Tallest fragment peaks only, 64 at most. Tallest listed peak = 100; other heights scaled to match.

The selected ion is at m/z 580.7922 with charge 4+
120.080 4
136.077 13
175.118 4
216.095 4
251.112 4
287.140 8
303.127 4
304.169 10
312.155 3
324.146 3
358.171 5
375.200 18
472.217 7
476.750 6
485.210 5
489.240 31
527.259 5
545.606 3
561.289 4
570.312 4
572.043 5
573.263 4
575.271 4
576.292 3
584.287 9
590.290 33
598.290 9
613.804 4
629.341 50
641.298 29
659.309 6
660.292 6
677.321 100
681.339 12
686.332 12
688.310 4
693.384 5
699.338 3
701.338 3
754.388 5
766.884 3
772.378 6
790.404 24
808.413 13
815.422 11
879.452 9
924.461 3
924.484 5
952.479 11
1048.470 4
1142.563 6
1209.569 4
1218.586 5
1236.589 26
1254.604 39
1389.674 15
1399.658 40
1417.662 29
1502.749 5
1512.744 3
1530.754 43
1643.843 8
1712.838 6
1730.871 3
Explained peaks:
y1 175.118
y3 375.200
y4 489.240
y5 590.290
y6 677.321
y7 790.404
b5 629.341
b6 815.422
b7 952.479
b7^2 476.750
b8^2 527.259
b9^2 584.287
b10 1254.604
b11 1417.662
b12 1530.754
b13 1643.843
b14 1730.871
y2-NH3 287.140
y3-NH3 358.171
y4-NH3 472.217
y5-NH3 573.263
y6-H2O 659.309
y6-NH3 660.292
b10-H2O 1236.589
b11-H2O 1399.658
b12-H2O 1512.744
b14-H2O 1712.838
a7 924.484
a11 1389.674
a12 1502.749
p-H2O^4 576.292
internal WH 324.146
immonium F 120.080
immonium Y 136.077
ID: FRLPDWHTNSYLLSTNAER
Probability correct: 99%
Other contenders: none close
Mods: none | Theoretical neutral mass: 2319.1396 Da | Error: +0.0 ppm | Cleavages seen: 13 of 18 | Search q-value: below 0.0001 | Organism: Sus scrofa | Observed mass: 2319.140 Da

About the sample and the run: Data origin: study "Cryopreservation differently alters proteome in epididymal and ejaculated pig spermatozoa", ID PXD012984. The biological source of the sample is Sus scrofa domesticus. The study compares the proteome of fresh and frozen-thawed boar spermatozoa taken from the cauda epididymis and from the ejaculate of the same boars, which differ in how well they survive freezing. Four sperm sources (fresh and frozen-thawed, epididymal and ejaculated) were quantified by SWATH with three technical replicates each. Sperm pellets extracted in urea/thiourea/CHAPS buffer, cleaned by 1D SDS-PAGE, in-gel trypsin digestion; nanoLC C18 180 min gradient on TripleTOF 5600, data-dependent acquisition for the spectral library and SWATH for quantification. Experimental condition: material: spermatozoa. The digesting enzyme was trypsin. Spectra from TripleTOF 5600.